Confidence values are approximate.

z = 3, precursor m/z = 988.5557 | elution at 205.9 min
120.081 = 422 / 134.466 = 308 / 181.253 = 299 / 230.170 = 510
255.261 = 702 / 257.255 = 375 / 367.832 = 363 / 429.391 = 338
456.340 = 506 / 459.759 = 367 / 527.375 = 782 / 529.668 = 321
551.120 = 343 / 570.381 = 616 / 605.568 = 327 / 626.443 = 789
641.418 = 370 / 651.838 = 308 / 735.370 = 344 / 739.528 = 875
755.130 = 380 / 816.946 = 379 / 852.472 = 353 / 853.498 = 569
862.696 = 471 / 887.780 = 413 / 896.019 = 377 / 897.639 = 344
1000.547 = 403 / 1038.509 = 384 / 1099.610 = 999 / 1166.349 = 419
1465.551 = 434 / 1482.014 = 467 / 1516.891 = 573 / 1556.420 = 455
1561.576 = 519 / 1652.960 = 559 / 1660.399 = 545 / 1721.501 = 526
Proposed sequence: [TMT6plex]-LLTGQEEVLELIANNPFPDAPPK[TMT6plex]
Posterior probability: 90%
Competing matches: -
PTMs: a TMT 6/10/11-plex tag on the N-terminus and a TMT 6/10/11-plex tag on K23 | Chemical formula: C130[13C]8H221N29[15N]2O40 | Calculated monoisotopic mass: 2962.6421 Da | Explained intensity: 23% | Bond coverage: 6 of 22 | Source protein: Lipase maturation factor (MGAL_10B069507, A0A8B6HSL3) | Position in protein: 279-301 | Measured neutral mass: 2962.645 Da
Marked peaks: b8+ at 1099.610, y3+ at 570.381, y6+ at 853.498, cleaved tag at 230.170, b2+ at 456.340, Imm-F at 120.081, b7+ at 1000.547, y4+ at 641.418

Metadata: The sample comes from Mytilus galloprovincialis. Recorded for this sample: material: oocytes; multiplexed conditions: seawater control, DMSO 1.5 M, ethylene glycol 1.5 M, each cryoprotectant with flash freezing or monitored slow freezing; fraction: 6. Peptides were produced with trypsin as the protease. Run on LTQ Orbitrap Elite.